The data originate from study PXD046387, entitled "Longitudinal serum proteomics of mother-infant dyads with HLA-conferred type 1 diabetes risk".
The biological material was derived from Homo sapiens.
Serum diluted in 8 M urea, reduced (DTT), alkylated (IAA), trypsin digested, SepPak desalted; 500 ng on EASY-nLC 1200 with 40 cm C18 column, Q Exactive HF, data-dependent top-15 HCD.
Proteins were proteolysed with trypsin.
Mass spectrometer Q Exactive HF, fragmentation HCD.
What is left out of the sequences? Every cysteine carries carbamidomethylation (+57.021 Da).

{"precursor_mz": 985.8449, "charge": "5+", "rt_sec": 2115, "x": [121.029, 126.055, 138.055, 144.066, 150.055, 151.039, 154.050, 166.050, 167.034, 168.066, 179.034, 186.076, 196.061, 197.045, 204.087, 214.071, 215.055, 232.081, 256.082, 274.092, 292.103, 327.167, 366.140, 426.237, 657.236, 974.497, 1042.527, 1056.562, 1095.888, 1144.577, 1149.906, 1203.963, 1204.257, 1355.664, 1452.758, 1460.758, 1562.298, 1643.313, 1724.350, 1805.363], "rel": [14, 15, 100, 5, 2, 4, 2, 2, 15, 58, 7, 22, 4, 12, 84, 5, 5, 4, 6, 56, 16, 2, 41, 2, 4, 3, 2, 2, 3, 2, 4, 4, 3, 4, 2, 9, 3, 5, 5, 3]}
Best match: not identified
Precursor neutral mass: 4924.188 Da